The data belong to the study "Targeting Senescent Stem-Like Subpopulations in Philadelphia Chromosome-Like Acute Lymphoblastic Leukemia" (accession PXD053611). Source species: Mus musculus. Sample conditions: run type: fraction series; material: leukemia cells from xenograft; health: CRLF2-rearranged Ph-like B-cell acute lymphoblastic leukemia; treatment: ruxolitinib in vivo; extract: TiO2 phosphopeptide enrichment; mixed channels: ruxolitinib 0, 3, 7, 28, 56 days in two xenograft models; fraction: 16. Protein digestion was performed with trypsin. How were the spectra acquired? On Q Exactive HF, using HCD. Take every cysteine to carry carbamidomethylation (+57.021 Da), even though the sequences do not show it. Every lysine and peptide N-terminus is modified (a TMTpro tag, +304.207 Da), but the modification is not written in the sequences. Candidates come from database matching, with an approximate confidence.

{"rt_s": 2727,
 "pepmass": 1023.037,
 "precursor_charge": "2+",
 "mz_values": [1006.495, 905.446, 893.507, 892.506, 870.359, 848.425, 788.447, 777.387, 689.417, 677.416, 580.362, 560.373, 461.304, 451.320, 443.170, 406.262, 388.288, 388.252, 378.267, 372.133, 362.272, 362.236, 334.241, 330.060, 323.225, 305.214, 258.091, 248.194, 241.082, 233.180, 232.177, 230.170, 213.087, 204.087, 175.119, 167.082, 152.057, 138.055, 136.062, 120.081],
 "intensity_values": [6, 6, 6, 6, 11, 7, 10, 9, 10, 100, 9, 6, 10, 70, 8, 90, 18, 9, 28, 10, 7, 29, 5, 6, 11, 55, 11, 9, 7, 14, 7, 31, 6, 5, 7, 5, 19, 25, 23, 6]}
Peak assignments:
mz,ion
120.081,imm F
258.091,internal-PC
305.214,whole tag
372.133,internal-PCN
378.267,a1
406.262,b1
443.170,internal-PCNA
451.320,y1
580.362,y2
677.416,y3
777.387,b4
788.447,y4-NH3
848.425,b5
892.506,y5
893.507,y5 13C
905.446,b6
1006.495,b7
Proposed sequence: TPCNAGTFSQPEK
Chance of being right: 99%
Other possibilities: n/a
Calculated monoisotopic mass: 2044.0545 Da; Protein: Mitotic checkpoint protein BUB3 (Bub3, Q9WVA3); Protein positions: 127-139; Taxon: Mus musculus; Observed mass: 2044.059 Da; Residues the ladder does not order: P2-N4, S9-Q10